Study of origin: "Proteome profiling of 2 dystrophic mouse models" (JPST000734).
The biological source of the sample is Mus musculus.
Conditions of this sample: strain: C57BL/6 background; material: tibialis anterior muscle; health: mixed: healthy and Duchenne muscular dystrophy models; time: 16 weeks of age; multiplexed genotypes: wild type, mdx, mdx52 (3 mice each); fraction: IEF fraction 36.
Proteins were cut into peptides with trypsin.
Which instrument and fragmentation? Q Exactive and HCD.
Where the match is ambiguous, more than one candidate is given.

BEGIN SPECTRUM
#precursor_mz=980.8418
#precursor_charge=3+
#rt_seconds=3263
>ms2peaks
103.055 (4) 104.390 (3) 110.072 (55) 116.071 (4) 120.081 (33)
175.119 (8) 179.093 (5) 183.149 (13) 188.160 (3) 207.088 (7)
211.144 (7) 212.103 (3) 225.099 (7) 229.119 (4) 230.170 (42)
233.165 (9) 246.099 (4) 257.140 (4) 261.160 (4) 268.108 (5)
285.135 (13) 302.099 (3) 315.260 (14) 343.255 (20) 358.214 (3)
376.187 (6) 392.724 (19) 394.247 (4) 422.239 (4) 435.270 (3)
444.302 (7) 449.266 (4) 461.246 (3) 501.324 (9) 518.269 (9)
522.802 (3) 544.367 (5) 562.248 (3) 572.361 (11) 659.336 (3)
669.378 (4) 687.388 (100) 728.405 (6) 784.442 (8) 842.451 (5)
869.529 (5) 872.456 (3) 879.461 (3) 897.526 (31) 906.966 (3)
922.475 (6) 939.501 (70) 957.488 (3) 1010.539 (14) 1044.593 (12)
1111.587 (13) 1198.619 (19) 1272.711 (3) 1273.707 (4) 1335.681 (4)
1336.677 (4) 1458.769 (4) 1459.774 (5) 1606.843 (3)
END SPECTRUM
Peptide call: (+229.16)-ITGADPIFIDADFHSTAPGGPIGGQTR 99%
Modifications: a TMT 6/10/11-plex tag on the N-terminus
Formula: C128[13C]4H203N34[15N]O41
Monoisotopic mass: 2939.4980 Da
Mass error: +1.9 ppm
Bonds covered: 20 of 26
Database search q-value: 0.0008
From protein: Surfeit locus protein 1 (Surf1, P09925)
Position in protein: 244-270
Taxon: Mus musculus
Residues the ladder does not order: I9-D10, A11-D12, P21-I22, G24-T26
Assignments: 110.072 H immonium, 120.081 F immonium, 175.119 y1, 183.149 internal PI-28, 207.088 internal HS-18, 211.144 internal PI, 212.103 internal PGG, 225.099 internal HS, 229.119 internal ID, 230.170 cleaved tag, 233.165 internal IF-28, 257.140 internal FH-28, 261.160 internal IF, 285.135 internal FH, 302.099 internal DAD, 315.260 a1, 343.255 b1, 358.214 internal PIF, 376.187 internal FID, 422.239 internal PGGPI, 444.302 b2, 461.246 y4, 501.324 b3, 518.269 y5, 544.367 a4, 572.361 b4, 659.336 y14-18^2, 669.378 b5-18, 687.388 b5, 728.405 y7, 784.442 b6, 842.451 y9, 869.529 a7, 897.526 b7, 922.475 y10-17, 939.501 y10, 1010.539 y11, 1044.593 b8, 1111.587 y12, 1198.619 y13, 1272.711 b10, 1273.707 b10 isotope, 1335.681 y14, 1336.677 y14 isotope, 1458.769 b12, 1459.774 b12 isotope